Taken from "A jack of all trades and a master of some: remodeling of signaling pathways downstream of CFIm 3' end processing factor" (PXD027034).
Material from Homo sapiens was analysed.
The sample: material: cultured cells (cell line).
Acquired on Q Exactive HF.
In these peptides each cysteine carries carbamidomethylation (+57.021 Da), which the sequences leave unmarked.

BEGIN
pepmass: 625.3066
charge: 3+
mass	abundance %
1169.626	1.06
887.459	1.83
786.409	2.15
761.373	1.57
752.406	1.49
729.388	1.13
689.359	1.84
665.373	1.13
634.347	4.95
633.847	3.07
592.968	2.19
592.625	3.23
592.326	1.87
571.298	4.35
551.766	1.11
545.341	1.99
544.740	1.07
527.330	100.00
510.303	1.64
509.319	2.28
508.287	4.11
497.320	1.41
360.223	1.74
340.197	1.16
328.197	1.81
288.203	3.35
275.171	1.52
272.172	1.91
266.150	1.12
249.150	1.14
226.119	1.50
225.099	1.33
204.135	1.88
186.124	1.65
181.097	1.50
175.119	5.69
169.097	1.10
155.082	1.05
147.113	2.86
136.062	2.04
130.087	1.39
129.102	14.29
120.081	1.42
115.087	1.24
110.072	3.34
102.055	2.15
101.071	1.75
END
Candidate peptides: no peptide assigned